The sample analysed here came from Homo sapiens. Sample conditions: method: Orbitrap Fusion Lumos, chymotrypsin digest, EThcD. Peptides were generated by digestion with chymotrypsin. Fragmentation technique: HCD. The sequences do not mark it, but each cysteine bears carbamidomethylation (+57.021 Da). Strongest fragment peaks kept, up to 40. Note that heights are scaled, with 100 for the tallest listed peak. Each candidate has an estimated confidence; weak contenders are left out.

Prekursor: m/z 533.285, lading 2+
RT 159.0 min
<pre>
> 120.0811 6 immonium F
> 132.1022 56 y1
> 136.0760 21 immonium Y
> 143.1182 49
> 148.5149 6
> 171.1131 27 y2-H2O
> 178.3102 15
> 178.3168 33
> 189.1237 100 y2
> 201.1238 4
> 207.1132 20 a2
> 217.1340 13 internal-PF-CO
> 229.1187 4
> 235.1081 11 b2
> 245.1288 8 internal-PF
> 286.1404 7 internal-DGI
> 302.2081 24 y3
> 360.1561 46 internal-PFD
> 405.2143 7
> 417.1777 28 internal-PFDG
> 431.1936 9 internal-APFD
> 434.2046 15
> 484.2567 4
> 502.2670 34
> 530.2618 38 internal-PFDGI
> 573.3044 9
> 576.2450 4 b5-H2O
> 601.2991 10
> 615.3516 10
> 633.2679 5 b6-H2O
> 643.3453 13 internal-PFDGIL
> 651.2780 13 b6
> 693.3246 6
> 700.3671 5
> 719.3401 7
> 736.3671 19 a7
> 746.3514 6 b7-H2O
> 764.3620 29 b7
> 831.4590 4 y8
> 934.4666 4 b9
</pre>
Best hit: YAPFDGILGL, 0.99
Modifications: none
Chemical formula: C52H76N10O14
Bond coverage: 5 of 9
Observed mass: 1064.555 Da
Residues whose order the peaks leave open: Y1-A2, P3-G6